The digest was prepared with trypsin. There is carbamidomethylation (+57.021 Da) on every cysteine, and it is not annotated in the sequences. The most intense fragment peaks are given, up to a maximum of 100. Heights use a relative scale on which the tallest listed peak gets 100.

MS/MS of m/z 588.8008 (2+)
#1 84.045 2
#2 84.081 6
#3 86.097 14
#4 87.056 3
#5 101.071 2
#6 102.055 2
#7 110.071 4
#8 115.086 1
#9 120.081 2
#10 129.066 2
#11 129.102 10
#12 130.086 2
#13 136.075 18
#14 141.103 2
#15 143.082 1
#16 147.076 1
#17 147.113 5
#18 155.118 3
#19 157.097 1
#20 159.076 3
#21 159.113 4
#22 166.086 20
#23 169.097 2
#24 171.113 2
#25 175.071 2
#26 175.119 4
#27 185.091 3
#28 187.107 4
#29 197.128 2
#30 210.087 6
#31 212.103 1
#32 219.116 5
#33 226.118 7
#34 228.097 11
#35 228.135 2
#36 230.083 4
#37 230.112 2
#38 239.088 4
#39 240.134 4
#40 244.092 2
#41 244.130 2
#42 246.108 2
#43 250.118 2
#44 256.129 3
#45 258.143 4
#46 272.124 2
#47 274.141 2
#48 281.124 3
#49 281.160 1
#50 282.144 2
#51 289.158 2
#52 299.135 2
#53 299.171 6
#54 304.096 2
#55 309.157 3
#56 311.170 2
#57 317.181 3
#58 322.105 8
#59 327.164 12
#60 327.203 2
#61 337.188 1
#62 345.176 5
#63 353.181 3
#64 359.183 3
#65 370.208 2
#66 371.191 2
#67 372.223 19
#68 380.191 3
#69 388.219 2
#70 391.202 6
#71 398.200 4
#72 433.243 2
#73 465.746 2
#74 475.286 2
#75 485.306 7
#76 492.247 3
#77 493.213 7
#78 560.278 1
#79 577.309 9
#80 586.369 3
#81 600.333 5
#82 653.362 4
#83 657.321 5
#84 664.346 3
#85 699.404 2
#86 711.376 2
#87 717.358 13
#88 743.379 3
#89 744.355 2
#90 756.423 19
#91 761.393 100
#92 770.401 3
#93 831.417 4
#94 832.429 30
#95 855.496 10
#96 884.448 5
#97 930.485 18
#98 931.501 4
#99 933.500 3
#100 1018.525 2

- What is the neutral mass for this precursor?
  1175.587 Da; that is (m/z − 1.00728) times 2.

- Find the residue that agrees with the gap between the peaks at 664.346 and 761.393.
  A difference of 97.047 is observed; it matches proline (P), residue mass 97.053.

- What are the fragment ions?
  120.081 is immonium F; 159.076 is b2; 175.119 is y1; 228.097 is b3-H2O; 240.134 is internal SVA-H2O; 246.108 is b3; 256.129 is internal APS; 258.143 is internal SVA; 274.141 is internal SSV; 282.144 is internal PSP; 317.181 is a4; 327.164 is b4-H2O; 345.176 is b4; 353.181 is internal APSP; 398.200 is b5-H2O; 560.278 is y5-NH3; 577.309 is y5; 664.346 is y6; 743.379 is y7-H2O; 761.393 is y7; 832.429 is y8; 931.501 is y9; 1018.525 is y10

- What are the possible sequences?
  ASSVAPSPFASR
Assignment confidence: 0.90
Other contenders: none

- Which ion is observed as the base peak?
  The annotation at m/z 761.393 is y7, which stands for the last 7 residues (PSPFASR), charge 1+.

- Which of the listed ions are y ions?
  y1, y5, y6, y7, y8, y9 and y10.

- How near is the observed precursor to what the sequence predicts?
  The expected m/z is 588.8040, making the error -5.5 ppm.

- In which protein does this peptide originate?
  Phospholipid metabolism enzyme regulator (SMACR_05517, A0A8S8ZYQ8), residues 111 to 122.